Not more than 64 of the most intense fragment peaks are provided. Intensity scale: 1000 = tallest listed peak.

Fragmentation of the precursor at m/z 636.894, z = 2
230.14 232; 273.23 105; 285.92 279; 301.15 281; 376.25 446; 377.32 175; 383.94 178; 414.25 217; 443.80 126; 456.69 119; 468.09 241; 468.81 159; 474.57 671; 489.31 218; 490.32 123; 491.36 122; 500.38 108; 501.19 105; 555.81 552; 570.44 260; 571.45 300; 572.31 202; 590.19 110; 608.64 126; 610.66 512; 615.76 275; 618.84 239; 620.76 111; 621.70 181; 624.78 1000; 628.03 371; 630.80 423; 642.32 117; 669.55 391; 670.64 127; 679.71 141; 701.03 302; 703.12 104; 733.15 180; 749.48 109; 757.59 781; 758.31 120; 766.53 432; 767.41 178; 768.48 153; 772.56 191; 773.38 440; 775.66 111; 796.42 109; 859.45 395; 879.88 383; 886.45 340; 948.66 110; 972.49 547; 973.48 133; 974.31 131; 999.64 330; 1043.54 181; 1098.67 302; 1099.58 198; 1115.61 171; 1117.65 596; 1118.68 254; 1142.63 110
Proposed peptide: [+229.1629]-AISSANLLVR
Estimated confidence: 99%
Intensity explained: 24%
Bonds covered: 7 of 9
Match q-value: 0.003
From protein: Echinoderm microtubule-associated protein-like 3 (EML3, Q32P44)
Location: 174-183
Protein's organism: Homo sapiens
Neutral mass: 1271.773 Da
Labelled peaks: 273.23 -> a1, 301.15 -> b1, 414.25 -> b2, 500.38 -> y4, 628.03 -> parent-H2O++, 772.56 -> y7, 773.38 -> b6, 859.45 -> y8, 886.45 -> b7, 972.49 -> y9, 973.48 -> y9 M+1, 999.64 -> b8, 1098.67 -> b9, 1099.58 -> b9 M+1

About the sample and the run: Species of origin: Homo sapiens. The peptides result from digestion with trypsin. These are CID spectra acquired on Orbitrap Fusion. Fragment m/z values are accurate only to about 0.5.